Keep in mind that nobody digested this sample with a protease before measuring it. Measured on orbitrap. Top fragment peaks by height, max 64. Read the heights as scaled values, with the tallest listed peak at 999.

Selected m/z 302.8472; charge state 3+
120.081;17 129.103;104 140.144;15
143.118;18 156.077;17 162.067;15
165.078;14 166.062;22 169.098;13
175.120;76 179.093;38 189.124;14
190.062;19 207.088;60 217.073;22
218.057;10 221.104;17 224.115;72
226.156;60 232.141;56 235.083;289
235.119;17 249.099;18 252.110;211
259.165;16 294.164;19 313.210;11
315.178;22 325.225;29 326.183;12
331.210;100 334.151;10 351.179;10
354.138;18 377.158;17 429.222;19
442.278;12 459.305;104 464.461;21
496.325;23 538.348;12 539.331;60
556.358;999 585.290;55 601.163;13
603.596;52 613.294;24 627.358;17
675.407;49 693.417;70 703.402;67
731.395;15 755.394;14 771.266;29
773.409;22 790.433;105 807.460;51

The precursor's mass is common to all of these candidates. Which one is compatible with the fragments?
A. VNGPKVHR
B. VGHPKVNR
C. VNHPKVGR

(C)
b and y ions with a match: 4 for A, 2 for B and 8 for C.

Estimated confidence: 99%
Identified fragments:
y1: 175.120
internal NH-CO: 224.115
internal PK: 226.156
y2: 232.141
internal HP: 235.119
internal NH: 252.110
internal PKV: 325.225
y3: 331.210
b3-NH3: 334.151
b3: 351.179
y4-NH3: 442.278
y4: 459.305
y5-NH3: 539.331
y5: 556.358
y6: 693.417
y7-NH3: 790.433
y7: 807.460